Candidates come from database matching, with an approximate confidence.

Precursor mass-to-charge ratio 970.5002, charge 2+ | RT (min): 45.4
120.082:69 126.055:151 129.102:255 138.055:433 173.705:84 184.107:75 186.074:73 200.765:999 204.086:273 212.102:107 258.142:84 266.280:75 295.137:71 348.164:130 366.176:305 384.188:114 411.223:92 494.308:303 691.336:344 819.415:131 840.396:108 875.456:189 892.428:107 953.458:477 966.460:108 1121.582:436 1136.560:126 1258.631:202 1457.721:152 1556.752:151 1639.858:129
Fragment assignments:
m/z 120.082: imm(F)
m/z 129.102: y1-H2O
m/z 184.107: a2
m/z 212.102: b2
m/z 258.142: y2-NH3
m/z 295.137: b3-H2O
m/z 366.176: b4-H2O
m/z 384.188: b4
m/z 691.336: y6
m/z 819.415: b8
m/z 875.456: y8
m/z 966.460: b9
m/z 1121.582: y10
m/z 1136.560: b11
m/z 1258.631: y11
m/z 1457.721: y13
Top candidate: NPTAVAQHFVALSTNNQK
How sure: fairly high, 90%
Runners-up: none in contention
Mods: none; Molecular formula: C84H134N26O27; Calculated monoisotopic mass: 1938.9912 Da; Error: -2.7 ppm; Species: Apis mellifera; Order taken from the database: N1-P2, T3-A4, A6-Q7, S13-K18

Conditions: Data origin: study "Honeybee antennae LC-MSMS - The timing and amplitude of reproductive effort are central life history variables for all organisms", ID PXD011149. The material is from Apis mellifera. Protease: trypsin. MS instrument: Q Exactive.